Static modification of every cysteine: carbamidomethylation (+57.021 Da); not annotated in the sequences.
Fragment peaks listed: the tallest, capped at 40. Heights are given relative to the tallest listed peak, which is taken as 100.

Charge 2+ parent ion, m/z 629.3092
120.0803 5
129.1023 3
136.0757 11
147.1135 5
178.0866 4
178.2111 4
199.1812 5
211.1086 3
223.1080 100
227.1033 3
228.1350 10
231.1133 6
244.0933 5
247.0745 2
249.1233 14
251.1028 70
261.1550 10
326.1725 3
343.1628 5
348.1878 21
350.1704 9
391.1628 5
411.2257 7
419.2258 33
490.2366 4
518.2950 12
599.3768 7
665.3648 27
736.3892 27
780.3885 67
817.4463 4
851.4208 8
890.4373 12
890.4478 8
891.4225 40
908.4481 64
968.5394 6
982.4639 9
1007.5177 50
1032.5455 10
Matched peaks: y1 +K = 147.11, y3 +GG = 261.16, y4 +S = 348.19, y5 +A = 419.23, y6 +V = 518.30, y7 +F = 665.36, y8 +D = 780.39, y9 +Q = 908.45, y10 +V = 1007.52, b2 +SY = 251.10, b3 +V = 350.17, y1-H2O = 129.10, y9-H2O = 890.44, y9-NH3 = 891.42, a2 = 223.11, internal VQ = 228.14, internal QD = 244.09, internal VQD = 343.16, internal QDF = 391.16, Imm-F = 120.08, Imm-Y = 136.08
Ranking:
  SYVQDFVASGGK [0.99]
Mods: none
Chemical formula: C56H84N14O19
Calculated monoisotopic mass: 1256.6037 Da
Precursor mass error: +0.1 ppm
Backbone bonds with an ion: 9 of 11
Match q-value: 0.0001
Protein's organism: Trichoplusia ni
Stretches of unproven order: S1-Y2

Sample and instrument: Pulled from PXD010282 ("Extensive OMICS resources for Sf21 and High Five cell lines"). Species listed for the study: Spodoptera frugiperda and Trichoplusia ni. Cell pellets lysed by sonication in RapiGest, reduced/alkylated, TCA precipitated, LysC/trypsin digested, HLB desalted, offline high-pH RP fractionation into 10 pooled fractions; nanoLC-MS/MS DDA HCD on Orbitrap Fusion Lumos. The sample: strain: High Five; material: cells; extract: tryptic peptides, high pH reversed-phase prefractionated; method: MaxQuant Andromeda peak list, HCD FTMS. Proteins were cut into peptides with trypsin. Multiply charged fragments may be listed at their singly charged m/z, since the data were charge-deconvoluted.